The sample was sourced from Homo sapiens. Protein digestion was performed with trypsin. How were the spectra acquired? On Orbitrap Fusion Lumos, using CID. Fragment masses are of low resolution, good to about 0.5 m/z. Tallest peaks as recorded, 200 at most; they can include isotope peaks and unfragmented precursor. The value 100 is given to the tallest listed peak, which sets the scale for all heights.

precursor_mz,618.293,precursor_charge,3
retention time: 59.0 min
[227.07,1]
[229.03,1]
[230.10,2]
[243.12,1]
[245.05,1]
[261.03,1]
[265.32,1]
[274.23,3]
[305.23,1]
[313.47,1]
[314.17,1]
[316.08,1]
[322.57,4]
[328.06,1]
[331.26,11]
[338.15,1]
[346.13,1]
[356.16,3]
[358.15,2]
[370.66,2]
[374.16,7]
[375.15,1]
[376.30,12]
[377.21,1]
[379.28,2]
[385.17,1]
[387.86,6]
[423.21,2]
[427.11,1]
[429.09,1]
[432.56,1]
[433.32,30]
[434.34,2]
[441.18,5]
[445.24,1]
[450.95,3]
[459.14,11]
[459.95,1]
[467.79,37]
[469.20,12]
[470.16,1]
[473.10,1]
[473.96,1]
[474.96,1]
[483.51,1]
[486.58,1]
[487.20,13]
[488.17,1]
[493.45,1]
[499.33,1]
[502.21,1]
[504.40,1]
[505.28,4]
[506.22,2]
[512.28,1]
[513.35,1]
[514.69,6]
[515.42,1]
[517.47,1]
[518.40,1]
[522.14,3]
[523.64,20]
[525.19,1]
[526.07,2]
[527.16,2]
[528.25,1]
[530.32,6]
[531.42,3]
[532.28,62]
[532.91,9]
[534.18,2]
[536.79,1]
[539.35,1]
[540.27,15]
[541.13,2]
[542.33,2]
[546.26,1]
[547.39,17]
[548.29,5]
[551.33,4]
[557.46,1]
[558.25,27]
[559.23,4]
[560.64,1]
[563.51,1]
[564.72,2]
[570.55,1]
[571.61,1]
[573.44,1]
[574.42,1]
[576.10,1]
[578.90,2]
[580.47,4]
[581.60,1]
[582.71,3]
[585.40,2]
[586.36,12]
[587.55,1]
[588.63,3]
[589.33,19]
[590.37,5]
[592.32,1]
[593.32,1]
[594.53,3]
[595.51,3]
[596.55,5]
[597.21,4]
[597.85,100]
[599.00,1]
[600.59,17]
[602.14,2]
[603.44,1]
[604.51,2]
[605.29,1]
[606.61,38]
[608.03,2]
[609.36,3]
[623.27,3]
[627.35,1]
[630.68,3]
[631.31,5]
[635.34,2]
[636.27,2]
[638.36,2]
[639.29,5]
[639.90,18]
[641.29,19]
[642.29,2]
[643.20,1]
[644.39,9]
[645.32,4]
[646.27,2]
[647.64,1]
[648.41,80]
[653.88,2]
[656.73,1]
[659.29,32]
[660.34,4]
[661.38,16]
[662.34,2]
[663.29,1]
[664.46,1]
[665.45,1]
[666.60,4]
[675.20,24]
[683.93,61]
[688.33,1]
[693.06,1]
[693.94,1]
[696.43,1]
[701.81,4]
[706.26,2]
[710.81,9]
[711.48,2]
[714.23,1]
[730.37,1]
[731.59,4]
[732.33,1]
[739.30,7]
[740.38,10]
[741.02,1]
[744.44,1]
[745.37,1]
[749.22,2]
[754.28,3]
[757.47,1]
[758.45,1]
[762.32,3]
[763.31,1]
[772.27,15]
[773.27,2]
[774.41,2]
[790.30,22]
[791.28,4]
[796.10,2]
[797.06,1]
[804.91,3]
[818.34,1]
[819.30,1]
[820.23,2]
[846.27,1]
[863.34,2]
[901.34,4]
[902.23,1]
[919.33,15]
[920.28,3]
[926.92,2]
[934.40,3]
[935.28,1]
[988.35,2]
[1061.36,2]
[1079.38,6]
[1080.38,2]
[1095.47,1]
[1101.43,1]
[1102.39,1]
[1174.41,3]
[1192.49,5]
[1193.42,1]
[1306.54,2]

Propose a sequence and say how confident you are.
{"EDEIATMEC[Carbamidomethyl]INNGK[TMT6plex]": 0.99}

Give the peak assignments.
597.85: y8++, 648.41: y9++, 532.28: y7++, 683.93: y10++, 467.79: y6++, 659.29: b6, 433.32: y2, 558.25: b5, 790.30: b7, 641.29: b6-H2O, 547.39: y3, 661.38: y4, 919.33: b8, 540.27: b5-H2O or b9++, 772.27: b7-H2O, 487.20: b4, 469.20: b4-H2O, 376.30: y1, 331.26: y4++, 740.38: y11++, 644.39: y4-NH3, 710.81: b12++, 374.16: b3, 739.30: b13++, 1079.38: b9, 1192.49: b10, 548.29: y3 M+1, 631.31: a6, 901.34: b8-H2O, 645.32: y4-NH3 M+1, 660.34: b6 M+1, 791.28: b7 M+1, 559.23: b5 M+1, 356.16: b3-H2O, 920.28: b8 M+1, 804.91: y12++, 773.27: b7-H2O M+1, 662.34: y4 M+1, 642.29: b6-H2O M+1, 1080.38: b9 M+1, 434.34: y2 M+1, 488.17: b4 M+1, 377.21: y1 M+1, 1193.42: b10 M+1, 375.15: b3 M+1, 470.16: b4-H2O M+1, 902.23: b8-H2O M+1